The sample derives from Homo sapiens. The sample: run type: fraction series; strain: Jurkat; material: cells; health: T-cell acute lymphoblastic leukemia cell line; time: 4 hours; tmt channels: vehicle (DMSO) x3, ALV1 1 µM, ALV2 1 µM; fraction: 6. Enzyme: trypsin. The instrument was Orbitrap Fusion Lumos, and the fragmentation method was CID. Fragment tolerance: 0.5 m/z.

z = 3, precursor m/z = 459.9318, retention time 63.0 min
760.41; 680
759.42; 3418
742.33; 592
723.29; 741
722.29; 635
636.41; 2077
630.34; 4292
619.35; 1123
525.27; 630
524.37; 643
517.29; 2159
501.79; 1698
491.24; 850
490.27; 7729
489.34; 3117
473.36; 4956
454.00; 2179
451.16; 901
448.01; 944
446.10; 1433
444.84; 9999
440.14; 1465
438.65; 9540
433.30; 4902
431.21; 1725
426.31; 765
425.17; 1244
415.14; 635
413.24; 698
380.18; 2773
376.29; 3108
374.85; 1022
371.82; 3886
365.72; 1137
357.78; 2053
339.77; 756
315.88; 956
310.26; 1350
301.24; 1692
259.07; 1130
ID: [TMT6plex]-MGVLEEGGK[TMT6plex]
Assignment confidence: confident
Modifications: a TMT 6/10/11-plex tag on the N-terminus and a TMT 6/10/11-plex tag on K9
Molecular formula: C54[13C]8H106N12[15N]2O18S
Precursor error: -0.3 ppm
Backbone bonds with an ion: 6 of 8
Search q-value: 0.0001
From protein: G patch domain-containing protein 4 (GPATCH4, Q5T3I0)
Residues: 303-311
Neutral mass: 1376.774 Da
Order not shown by the fragments: M1-V3
Peaks accounted for: 301.24 (y4-H2O++) | 310.26 (y4++) | 315.88 (b4++) | 365.72 (y5-H2O++) | 374.85 (y5++) | 376.29 (y1+) | 380.18 (b5++) | 431.21 (y6++) | 433.30 (y2+) | 444.84 (b6++) | 454.00 (prec-H2O+++) | 473.36 (b7++) | 489.34 (a3+) | 490.27 (y3+) | 491.24 (y3+ M+1) | 501.79 (b8++) | 517.29 (b3+) | 619.35 (y4+) | 630.34 (b4+) | 759.42 (b5+) | 760.41 (b5+ M+1)